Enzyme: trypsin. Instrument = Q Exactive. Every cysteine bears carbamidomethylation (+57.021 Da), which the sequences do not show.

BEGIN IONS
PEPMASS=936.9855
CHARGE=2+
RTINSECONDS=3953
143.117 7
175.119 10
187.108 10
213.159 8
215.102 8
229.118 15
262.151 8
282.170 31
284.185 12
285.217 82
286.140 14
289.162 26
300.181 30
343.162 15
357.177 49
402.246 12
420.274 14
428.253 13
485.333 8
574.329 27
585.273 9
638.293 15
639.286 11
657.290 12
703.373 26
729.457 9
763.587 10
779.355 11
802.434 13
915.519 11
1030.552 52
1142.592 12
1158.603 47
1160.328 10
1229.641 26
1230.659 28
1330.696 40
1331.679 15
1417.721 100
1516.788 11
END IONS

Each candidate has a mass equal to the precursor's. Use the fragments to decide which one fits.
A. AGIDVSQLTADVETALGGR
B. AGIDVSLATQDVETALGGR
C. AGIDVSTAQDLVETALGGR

Answer: C, AGIDVSTAQDLVETALGGR. Matched b and y ions: 10 for A, 10 for B and 14 for C.

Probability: 99%
Peak annotations: y1+ = 175.119 | int. VS = 187.108 | int. LV = 213.159 | int. DV = 215.102 | int. ID = 229.118 | int. GID = 286.140 | y3+ = 289.162 | b4+ = 357.177 | y4+ = 402.246 | y6+ = 574.329 | y7+ = 703.373 | y8+ = 802.434 | y9+ = 915.519 | y10+ = 1030.552 | y11+ = 1158.603 | y12+ = 1229.641 | y13+ = 1330.696 | y14+ = 1417.721 | y15+ = 1516.788